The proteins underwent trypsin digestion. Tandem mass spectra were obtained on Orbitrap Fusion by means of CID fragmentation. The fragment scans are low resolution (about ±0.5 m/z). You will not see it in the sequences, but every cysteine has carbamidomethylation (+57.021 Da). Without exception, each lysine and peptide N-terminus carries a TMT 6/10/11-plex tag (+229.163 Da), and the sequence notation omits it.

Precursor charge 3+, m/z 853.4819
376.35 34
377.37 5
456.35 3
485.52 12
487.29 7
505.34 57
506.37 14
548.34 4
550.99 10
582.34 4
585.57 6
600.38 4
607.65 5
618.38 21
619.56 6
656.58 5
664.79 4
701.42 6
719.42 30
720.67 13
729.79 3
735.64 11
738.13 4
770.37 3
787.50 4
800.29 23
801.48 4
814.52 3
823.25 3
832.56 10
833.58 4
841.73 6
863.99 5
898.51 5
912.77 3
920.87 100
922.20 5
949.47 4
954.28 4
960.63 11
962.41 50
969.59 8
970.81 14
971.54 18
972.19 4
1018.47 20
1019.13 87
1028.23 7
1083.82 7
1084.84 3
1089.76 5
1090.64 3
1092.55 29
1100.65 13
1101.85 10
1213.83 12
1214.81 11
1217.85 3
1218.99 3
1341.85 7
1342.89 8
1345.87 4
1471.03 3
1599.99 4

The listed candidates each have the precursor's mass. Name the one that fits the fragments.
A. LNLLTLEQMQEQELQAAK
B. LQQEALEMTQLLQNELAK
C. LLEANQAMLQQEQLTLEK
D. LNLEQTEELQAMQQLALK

(C)

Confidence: very strong
Matched peaks:
| m/z | ion |
|---|---|
| 376.35 | y1 |
| 505.34 | y2 |
| 618.38 | y3 |
| 719.42 | y4 |
| 832.56 | y5 |
| 960.63 | y6 |
| 1089.76 | y7 |
| 1217.85 | y8 |
| 1345.87 | y9 |
| 456.35 | b2 |
| 656.58 | b4 |
| 770.37 | b5 |
| 898.51 | b6 |
| 969.59 | b7 |
| 485.52 | b7 2+ |
| 1100.65 | b8 |
| 550.99 | b8 2+ |
| 1213.83 | b9 |
| 1341.85 | b10 |
| 735.64 | b11 2+ |
| 800.29 | b12 2+ |
| 863.99 | b13 2+ |
| 920.87 | b14 2+ |
| 970.81 | b15 2+ |
| 1092.55 | b17 2+ |
| 487.29 | y2-H2O |
| 600.38 | y3-H2O |
| 701.42 | y4-H2O |
| 814.52 | y5-H2O |
| 962.41 | b15-H2O 2+ |
| 1018.47 | b16-H2O 2+ |
| 377.37 | y1 13C |
| 506.37 | y2 13C |
| 619.56 | y3 13C |
| 833.58 | y5 13C |
| 1090.64 | y7 13C |
| 1214.81 | b9 13C |